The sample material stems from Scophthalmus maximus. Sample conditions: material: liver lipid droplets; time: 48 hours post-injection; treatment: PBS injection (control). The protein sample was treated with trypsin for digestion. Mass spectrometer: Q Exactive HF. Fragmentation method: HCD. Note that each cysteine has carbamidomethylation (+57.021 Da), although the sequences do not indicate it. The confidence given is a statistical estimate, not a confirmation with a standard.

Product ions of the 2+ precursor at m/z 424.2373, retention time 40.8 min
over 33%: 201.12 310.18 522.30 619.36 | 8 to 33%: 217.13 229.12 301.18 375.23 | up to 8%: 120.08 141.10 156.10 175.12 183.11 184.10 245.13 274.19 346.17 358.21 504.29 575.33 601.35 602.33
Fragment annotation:
ion	m/z
y5^2	310.18
y5	619.36
a2	201.12
y4	522.30
y3	375.23
internal PF-CO	217.13
b2	229.12
y5-H2O^2	301.18
internal PF	245.13
y1	175.12
y5-NH3	602.33
internal PFT	346.17
y2	274.19
y4-H2O	504.29
imm F	120.08
y5-H2O	601.35
y3-NH3	358.21
ID: DLPFTVR
Match probability: 99%
Also possible: none close
Mods: none
Chemical formula: C39H62N10O11
Calculated mass: 846.4600 Da
Precursor mass error: +0.1 ppm
Matched intensity: 97%